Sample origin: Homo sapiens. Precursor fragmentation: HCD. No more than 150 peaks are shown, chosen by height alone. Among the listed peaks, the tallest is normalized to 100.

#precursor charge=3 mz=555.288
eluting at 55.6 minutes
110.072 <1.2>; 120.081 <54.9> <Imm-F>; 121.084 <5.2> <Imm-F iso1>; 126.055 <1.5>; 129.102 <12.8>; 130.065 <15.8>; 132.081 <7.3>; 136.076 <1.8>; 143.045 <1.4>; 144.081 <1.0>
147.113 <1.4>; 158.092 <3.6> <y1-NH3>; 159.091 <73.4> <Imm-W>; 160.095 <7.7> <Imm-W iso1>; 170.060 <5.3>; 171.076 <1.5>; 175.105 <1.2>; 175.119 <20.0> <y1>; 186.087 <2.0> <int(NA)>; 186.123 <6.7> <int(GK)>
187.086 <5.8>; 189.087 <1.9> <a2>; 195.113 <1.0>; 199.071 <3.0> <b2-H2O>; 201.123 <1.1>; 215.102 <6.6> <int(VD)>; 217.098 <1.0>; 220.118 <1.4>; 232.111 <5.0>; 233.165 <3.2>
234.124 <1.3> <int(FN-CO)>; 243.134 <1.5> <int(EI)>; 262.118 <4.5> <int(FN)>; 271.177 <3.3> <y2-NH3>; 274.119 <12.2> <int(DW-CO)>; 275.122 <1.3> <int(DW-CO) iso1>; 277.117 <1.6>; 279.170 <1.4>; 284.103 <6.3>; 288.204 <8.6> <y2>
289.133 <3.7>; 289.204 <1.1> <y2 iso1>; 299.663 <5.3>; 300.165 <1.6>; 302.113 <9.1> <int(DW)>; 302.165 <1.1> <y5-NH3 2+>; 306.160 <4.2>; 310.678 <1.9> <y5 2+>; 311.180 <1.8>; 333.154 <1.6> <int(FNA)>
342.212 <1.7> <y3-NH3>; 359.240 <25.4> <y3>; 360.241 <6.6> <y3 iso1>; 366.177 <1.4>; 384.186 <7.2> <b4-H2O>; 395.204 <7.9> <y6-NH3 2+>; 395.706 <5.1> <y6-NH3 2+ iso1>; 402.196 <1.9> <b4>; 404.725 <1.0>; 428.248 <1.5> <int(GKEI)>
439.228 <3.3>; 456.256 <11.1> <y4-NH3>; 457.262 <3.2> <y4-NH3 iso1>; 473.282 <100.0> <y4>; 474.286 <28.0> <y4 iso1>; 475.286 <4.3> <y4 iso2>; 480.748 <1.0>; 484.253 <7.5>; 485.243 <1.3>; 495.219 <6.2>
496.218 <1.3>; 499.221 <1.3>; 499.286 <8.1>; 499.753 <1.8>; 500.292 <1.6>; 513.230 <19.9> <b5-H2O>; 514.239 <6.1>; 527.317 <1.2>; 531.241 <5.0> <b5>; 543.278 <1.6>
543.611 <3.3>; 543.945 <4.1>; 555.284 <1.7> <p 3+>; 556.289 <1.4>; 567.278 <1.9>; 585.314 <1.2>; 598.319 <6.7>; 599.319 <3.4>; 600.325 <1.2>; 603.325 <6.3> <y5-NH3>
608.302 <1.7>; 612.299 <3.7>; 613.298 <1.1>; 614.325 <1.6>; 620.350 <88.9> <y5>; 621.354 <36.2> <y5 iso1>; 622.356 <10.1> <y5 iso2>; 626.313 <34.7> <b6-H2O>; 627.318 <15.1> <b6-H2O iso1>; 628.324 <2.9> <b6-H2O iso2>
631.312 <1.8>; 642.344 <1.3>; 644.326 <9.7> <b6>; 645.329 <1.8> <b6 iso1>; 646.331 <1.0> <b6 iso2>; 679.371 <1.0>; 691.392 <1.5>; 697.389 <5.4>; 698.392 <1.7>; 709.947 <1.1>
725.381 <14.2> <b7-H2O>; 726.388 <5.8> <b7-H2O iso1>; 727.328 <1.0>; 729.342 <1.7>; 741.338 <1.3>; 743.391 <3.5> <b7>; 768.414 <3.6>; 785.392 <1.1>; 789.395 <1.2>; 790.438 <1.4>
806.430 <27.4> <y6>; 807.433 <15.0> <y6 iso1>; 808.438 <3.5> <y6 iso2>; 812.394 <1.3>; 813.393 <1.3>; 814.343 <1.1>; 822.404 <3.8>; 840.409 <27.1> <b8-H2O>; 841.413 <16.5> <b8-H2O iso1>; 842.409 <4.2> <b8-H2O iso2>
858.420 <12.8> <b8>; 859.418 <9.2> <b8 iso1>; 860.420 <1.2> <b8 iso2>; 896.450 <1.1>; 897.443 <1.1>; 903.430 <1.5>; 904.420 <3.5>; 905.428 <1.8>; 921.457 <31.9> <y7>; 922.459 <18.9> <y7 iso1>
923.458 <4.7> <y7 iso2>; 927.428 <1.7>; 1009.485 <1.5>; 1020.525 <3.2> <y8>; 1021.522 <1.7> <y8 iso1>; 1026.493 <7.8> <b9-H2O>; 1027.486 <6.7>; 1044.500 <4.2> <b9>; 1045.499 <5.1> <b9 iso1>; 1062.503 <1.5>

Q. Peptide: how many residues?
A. The peptide has 14 residues.

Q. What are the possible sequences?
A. ESGKEIVDWFNALR
Probability correct: 0.99

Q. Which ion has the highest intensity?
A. The peak at m/z 473.282 belongs to y4, i.e. the last 4 residues (NALR), charge 1+.

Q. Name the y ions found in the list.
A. y1, y2, y3, y4, y5, y6, y7 and y8.